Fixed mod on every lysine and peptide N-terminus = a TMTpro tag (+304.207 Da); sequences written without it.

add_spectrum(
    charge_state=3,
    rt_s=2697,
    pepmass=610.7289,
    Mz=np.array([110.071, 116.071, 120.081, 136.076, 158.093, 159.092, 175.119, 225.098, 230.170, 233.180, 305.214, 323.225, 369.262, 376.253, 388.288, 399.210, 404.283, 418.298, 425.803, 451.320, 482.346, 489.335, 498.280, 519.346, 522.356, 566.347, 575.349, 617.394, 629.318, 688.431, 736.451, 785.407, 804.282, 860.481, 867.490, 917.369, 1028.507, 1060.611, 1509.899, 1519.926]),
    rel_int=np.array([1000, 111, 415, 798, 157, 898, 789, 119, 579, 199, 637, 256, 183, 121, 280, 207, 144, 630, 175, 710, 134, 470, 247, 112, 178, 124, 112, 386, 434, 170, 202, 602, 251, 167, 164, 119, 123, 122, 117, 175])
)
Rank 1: KIIMGLDK
Conf.: strong, 85%
Also possible: none of these - very weak, 15%
Calculated monoisotopic mass: 1829.1630 Da; Explained intensity: 18%; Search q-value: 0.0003; Protein: Nuclear cap-binding protein subunit 2 (NCBP2, P52298); Location: 68-75; Residues whose order the peaks leave open: G5-L6
Interpreted peaks:
tag ion: 305.214
b1^2: 369.262
b2^2: 425.803
y1: 451.320
b3^2: 482.346
y2: 566.347
y4: 736.451
y5: 867.490

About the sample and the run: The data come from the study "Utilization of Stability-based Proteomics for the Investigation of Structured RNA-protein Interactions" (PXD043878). The sample is from Homo sapiens. Sample details: strain: LNCaP; material: nuclear lysate. Digestion of the proteins employed trypsin. The fragmentation method was HCD, and the measurements were made on Orbitrap Exploris 480.